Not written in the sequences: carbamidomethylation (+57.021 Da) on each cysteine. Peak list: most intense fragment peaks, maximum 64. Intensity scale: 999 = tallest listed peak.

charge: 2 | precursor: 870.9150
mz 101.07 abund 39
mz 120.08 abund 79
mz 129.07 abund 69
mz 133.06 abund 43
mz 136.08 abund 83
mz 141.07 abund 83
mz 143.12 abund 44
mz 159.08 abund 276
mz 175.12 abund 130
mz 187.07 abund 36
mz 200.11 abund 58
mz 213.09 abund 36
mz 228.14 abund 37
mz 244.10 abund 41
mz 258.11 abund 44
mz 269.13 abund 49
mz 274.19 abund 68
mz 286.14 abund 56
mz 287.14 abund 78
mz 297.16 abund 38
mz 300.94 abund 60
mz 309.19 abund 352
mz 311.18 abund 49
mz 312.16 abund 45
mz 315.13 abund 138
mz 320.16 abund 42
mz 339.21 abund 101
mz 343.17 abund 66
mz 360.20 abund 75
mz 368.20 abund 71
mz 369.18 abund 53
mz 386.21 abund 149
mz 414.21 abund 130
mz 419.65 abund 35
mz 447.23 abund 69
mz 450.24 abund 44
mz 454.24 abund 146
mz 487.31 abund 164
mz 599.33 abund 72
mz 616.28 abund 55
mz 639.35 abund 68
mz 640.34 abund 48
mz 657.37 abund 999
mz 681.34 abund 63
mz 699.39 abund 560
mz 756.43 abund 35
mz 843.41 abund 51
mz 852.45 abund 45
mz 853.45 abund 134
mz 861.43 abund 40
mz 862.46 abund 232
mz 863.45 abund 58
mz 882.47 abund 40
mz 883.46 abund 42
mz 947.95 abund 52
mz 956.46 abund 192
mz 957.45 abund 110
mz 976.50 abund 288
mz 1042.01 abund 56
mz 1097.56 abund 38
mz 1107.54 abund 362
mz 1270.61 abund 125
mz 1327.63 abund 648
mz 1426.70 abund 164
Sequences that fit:
1. GAN[Deamidated]AVGYMNYPDNVVR, very strong
Modifications: deamidation on N3 | Formula: C75H113N21O25S | Theoretical neutral mass: 1739.7937 Da | Backbone bonds with an ion: 12 of 15
Labelled peaks: 175.12 (y1), 274.19 (y2), 487.31 (y4), 699.39 (y6), 862.46 (y7), 976.50 (y8), 1107.54 (y9), 1270.61 (y10), 1327.63 (y11), 1426.70 (y12), 129.07 (b2), 244.10 (b3), 315.13 (b4), 414.21 (b5), 616.28 (b7-H2O), 101.07 (a2), 287.14 (a4), 386.21 (a5), 159.08 (internal AN[Deamidated]-CO), 187.07 (internal AN[Deamidated]), 213.09 (internal PD), 228.14 (internal AVG), 258.11 (internal AN[Deamidated]A), 286.14 (internal N[Deamidated]AV), 320.16 (internal VGY), 343.17 (internal N[Deamidated]AVG), 136.08 (immonium Y)

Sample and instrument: Sample conditions: material: bacterial cells; medium: meat simulation medium; time: exponential growth phase. The protein sample was treated with trypsin for digestion. The instrument in this experiment was Q Exactive HF-X; ions were fragmented by HCD.